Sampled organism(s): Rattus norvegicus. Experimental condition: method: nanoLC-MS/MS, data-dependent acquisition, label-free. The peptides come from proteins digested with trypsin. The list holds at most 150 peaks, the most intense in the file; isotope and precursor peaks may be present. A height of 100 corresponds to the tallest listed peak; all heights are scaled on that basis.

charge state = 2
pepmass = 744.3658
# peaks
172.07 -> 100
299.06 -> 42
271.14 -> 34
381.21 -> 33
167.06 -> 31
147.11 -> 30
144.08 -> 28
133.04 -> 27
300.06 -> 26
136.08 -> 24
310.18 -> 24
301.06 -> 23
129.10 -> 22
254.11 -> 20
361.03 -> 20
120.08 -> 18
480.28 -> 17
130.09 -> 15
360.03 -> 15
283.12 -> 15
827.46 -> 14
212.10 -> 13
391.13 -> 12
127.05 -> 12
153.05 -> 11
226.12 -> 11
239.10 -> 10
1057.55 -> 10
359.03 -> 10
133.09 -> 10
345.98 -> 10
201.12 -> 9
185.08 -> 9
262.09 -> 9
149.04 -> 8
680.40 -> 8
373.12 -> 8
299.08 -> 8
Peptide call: NGVC[Carbamidomethyl]TEFSLVAYK
Conf.: 99%
Modifications: carbamidomethylation on C4; Matched intensity: 62%; Neutral mass: 1486.717 Da; Cleavage: one end was not made by the enzyme; Order taken from the database: N1-G2, T5-E6, S8-L9
Peaks accounted for:
172.07,b2
271.14,b3
381.21,y3
147.11,y1
144.08,a2
133.04,imm(C(cam))
136.08,imm(Y)
310.18,y2
129.10,y1-18
254.11,b3-17
120.08,imm(F)
480.28,y4
130.09,y1-17
827.46,y7
391.13,C[Carbamidomethyl]TE internal
1057.55,y9
201.12,SL internal
262.09,C[Carbamidomethyl]T internal
680.40,y6
373.12,C[Carbamidomethyl]TE-18 internal